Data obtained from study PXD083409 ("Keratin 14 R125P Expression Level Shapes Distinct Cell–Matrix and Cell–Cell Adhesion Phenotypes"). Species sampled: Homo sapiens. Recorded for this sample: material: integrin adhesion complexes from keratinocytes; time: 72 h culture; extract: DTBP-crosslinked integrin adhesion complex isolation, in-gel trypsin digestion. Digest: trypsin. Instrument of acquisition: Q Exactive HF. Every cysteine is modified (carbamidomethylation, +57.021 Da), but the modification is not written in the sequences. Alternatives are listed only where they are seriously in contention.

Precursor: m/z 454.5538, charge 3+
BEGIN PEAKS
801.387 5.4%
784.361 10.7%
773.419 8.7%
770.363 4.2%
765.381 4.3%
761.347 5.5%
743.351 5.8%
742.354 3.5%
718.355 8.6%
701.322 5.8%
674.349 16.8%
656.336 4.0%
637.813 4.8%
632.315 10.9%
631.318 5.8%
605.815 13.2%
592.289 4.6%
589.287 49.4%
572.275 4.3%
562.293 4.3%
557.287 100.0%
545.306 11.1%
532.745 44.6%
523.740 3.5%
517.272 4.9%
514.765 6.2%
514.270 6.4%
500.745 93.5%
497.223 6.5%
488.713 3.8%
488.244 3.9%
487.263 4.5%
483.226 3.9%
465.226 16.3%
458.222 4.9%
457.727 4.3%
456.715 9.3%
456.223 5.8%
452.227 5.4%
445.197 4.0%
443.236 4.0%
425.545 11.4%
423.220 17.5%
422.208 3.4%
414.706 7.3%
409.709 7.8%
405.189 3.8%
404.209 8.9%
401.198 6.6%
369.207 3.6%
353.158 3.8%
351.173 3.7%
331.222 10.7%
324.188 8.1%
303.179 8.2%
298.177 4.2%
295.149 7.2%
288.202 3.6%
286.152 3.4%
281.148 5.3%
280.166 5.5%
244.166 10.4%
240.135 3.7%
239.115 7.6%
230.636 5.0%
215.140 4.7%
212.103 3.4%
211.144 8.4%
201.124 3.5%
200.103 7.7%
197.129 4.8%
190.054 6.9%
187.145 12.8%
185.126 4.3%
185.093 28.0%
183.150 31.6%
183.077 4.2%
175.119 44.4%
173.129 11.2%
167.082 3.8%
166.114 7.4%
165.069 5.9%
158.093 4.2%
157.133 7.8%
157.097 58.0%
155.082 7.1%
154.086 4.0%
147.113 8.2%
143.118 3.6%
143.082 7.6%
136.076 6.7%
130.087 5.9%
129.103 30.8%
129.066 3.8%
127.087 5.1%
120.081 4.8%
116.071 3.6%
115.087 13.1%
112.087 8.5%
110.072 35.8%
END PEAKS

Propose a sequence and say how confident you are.
SPLAQM(ox)EEERR (99%)

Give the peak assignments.
y1 175.119
y2 331.222
y2++ 166.114
y3++ 230.636
y5 718.355
y7++ 497.223
y8++ 532.745
y9++ 589.287
y10++ 637.813
y10+++ 425.545
b2 185.093
b3 298.177
y1-NH3 158.093
y3-NH3 443.236
y4-NH3 572.275
y4-H2O++ 286.152
y5-NH3 701.322
y6-CH4SO 801.387
y7-CH4SO++ 465.226
y7-NH3++ 488.713
y8-CH4SO++ 500.745
y8-H2O++ 523.740
y9-CH4SO++ 557.287
y10-CH4SO++ 605.815
b2-H2O 167.082
b3-H2O 280.166
a2 157.097
immonium R-NH3 112.087